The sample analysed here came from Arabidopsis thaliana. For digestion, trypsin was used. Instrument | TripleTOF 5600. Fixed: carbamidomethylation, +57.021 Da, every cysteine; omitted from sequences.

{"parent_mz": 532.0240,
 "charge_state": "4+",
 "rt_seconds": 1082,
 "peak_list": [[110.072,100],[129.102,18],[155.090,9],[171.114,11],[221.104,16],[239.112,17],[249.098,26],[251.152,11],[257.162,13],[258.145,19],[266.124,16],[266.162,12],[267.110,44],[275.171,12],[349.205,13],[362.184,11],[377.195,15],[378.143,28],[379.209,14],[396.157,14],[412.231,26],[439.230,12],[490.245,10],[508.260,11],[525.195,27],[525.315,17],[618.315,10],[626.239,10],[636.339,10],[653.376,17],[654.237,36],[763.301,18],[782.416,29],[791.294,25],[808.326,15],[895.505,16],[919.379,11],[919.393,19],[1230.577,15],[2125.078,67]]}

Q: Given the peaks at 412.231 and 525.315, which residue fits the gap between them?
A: The match is leucine or isoleucine (L/I): gap 113.084, residue mass 113.084.

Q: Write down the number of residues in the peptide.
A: Residue count: 17.

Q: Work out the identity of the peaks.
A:
110.07 → imm(H)
2125.08 → prec
267.11 → b2
654.24 → b5
782.42 → y6
378.14 → b3-H2O
525.20 → b4
249.10 → b2-H2O
412.23 → y3
791.29 → b6
258.15 → y2-NH3
919.39 → b7
129.10 → y1-H2O
763.30 → a6
525.32 → y4
239.11 → a2
653.38 → y5
266.12 → HQ internal
895.51 → y7
1230.58 → b10
379.21 → QLH internal
396.16 → b3
257.16 → y2-H2O
275.17 → y2
266.16 → HK internal
251.15 → LH internal
626.24 → a5

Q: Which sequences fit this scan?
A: HEEEEHKPTLLEQLHQK (near certain, 99%)